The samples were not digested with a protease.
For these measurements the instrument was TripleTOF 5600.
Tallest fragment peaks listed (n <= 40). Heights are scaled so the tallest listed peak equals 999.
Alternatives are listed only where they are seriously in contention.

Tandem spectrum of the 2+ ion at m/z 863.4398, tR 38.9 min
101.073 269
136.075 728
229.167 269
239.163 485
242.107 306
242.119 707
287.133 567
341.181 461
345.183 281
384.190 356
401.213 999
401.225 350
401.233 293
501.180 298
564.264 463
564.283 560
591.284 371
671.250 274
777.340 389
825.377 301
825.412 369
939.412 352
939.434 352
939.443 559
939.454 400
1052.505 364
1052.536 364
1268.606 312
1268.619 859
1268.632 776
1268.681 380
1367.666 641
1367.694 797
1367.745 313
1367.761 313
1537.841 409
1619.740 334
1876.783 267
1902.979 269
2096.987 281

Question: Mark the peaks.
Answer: y3 +PRE at 401.213, y4 +Y at 564.283, y6 +NF at 825.377, y7 +N at 939.434, y8 +L at 1052.505, y10 +CL at 1268.606, y11 +V at 1367.666, y2-17 at 287.133, y3-17 at 384.190, b3-18 at 242.119, b4-18 at 341.181, imm. Y at 136.075

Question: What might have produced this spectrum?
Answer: TASVVCLLNNFYPRE
How sure: 99%
Lower-ranked matches: nothing close

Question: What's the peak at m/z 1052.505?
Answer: That's y8 at m/z 1052.505, in other words the last 8 residues (LNNFYPRE), charge 1+.

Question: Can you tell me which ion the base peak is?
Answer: That's y3 at m/z 401.213, in other words the last 3 residues (PRE), charge 1+.